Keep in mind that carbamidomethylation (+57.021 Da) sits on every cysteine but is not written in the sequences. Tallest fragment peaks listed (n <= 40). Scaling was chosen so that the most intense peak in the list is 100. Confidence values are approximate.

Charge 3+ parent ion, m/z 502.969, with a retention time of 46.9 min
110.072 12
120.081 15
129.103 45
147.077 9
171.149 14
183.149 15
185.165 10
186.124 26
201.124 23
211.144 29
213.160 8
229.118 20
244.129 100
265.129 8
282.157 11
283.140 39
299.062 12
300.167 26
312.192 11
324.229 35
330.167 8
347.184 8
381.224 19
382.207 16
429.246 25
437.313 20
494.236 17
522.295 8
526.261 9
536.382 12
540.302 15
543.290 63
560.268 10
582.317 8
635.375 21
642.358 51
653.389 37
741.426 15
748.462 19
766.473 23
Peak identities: {"y1": 147.08, "internal PL-CO": 183.15, "internal LV-CO": 185.17, "internal GK": 186.12, "a2": 201.12, "internal PL": 211.14, "internal LV": 213.16, "b2": 229.12, "y2": 244.13, "internal NGK": 300.17, "internal TPL": 312.19, "internal PLL": 324.23, "b3": 330.17, "y4": 429.25, "internal PLLL": 437.31, "b5-H2O": 522.30, "y5-NH3": 526.26, "internal PLLLV": 536.38, "b5": 540.30, "y5": 543.29, "b6-H2O": 635.38, "y6": 642.36, "b6": 653.39, "y7": 741.43, "b7-H2O": 748.46, "b7": 766.47}
Top hit: VETPLLLVVNGKPQ
Probability correct: 99%
Alternatives: none
PTMs: none | Molecular formula: C69H119N17O20 | Monoisotopic mass: 1505.8817 Da | Matched intensity: 73% | Bond coverage: 10 of 13 | From protein: Tetratricopeptide repeat protein 5 (TTC5, Q8N0Z6) | Protein positions: 410-423 | Measured neutral mass: 1505.885 Da | Stretches of unproven order: V1-E2, P4-L5, G11-K12

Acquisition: The biological material was derived from Homo sapiens. The data were collected using HCD fragmentation.